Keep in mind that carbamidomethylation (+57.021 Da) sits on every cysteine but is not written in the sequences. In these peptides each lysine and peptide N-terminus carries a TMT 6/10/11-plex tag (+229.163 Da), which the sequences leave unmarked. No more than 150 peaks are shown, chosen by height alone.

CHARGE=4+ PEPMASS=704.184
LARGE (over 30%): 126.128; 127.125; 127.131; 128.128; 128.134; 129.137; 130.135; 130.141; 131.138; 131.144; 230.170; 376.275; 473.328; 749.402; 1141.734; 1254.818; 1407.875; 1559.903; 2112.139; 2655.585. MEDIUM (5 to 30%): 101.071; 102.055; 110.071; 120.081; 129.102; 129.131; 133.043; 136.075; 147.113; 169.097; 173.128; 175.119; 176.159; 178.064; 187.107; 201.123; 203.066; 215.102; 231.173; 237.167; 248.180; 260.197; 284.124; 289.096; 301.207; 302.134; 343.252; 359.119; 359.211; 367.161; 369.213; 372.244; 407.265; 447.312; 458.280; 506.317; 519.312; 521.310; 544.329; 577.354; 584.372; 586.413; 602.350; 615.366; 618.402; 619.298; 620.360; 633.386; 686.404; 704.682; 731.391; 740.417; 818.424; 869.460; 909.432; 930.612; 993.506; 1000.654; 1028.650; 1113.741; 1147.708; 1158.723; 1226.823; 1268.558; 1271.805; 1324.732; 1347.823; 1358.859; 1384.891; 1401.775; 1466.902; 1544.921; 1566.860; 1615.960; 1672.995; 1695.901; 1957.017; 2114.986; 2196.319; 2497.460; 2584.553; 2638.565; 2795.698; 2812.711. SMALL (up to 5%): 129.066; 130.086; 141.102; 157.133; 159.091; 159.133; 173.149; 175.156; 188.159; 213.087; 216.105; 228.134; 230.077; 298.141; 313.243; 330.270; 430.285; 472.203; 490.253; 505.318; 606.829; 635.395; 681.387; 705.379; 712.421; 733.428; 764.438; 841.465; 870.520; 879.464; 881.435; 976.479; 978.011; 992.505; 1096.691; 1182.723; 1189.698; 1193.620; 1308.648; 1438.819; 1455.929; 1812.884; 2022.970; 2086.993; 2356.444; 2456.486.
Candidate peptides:
#1 EVVNKLIPDSIGKDIEK: 0.99
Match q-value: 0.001; Source protein: Small ribosomal subunit protein eS1 (RPS3A, P61247); Position in protein: 183-199; Species: Homo sapiens; Observed mass: 2812.707 Da
Fragment annotation:
E immonium	102.055
tag reporter	126.128
tag reporter	127.125
tag reporter	127.131
tag reporter	128.128
tag reporter	128.134
tag reporter	129.131
tag reporter	129.137
tag reporter	130.135
tag reporter	130.141
tag reporter	131.138
tag reporter	131.144
intact tag	230.170
intact tag isotope	231.173
b1	359.211
y1	376.275
a2	430.285
b2	458.280
y2	505.318
b5-NH3++	506.317
y3	618.402
y4	733.428
a5	1000.654
b5	1028.650
a6	1113.741
b6	1141.734
y6	1147.708
a7	1226.823
b7	1254.818
y8	1347.823
b9	1466.902
y10	1559.903
y11	1672.995
b14	2196.319
y15	2356.444

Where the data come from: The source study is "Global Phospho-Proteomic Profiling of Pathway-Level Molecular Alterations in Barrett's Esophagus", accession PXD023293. Organism: Homo sapiens. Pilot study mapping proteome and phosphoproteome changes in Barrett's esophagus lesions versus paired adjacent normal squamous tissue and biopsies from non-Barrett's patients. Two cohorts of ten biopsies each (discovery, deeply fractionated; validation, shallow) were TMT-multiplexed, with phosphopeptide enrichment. Conditions of this sample: material: esophageal biopsy; multiplexed: Barrett's esophagus, paired adjacent normal and non-Barrett's control biopsies. enzyme=trypsin. Measurements were performed with Q Exactive HF-X as the instrument. The software merged each recognised isotope cluster into one peak at charge 1.